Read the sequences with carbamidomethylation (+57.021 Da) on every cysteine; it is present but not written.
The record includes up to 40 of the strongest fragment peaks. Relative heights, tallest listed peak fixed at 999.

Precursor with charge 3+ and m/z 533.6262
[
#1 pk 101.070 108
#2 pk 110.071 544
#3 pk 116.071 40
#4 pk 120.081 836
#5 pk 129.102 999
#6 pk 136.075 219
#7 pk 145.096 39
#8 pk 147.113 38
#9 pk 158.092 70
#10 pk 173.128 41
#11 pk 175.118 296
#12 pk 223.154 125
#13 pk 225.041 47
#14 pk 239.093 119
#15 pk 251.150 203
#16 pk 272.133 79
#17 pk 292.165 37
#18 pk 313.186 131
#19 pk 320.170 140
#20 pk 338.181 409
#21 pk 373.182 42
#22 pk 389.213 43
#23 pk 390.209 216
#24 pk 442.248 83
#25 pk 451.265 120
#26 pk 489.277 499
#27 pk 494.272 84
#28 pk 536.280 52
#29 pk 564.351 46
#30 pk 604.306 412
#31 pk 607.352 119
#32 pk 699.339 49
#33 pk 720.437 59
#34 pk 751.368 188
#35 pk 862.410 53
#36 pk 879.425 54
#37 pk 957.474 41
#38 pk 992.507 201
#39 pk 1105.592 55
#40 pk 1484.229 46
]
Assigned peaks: 175.118 (y(1)), 390.209 (y(3)), 489.277 (y(4)), 604.306 (y(5)), 751.368 (y(6)), 879.425 (y(7)), 992.507 (y(8)), 1105.592 (y(9)), 494.272 (b(5)), 607.352 (b(6)), 720.437 (b(7)), 158.092 (y(1)-NH3), 272.133 (y(2)-NH3), 373.182 (y(3)-NH3), 862.410 (y(7)-NH3), 129.102 (a(2)), 223.154 (internal LH-CO), 251.150 (internal LH), 320.170 (internal SLH-H2O), 338.181 (internal SLH), 451.265 (internal SLHL), 101.070 (immonium Q), 110.071 (immonium H), 120.081 (immonium F)
Assignment: GVSLHLLQFDVTNR
Match probability: 0.99
Formula: C71H115N21O21
Monoisotopic mass: 1597.8576 Da
Precursor error: -0.5 ppm
Intensity explained: 85%
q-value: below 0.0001
Source protein: 3-oxoacyl-[acyl-carrier-protein] reductase (HMPREF9195_00726, A0AA87NRB6)
Protein positions: 54-67
Observed mass: 1597.857 Da
Order not fixed by the main ion series: G1-H5, T12-N13

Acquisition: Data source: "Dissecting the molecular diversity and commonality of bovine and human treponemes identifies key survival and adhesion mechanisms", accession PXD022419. Sample conditions: material: cell pellet. enzyme=trypsin. Instrument | Q Exactive.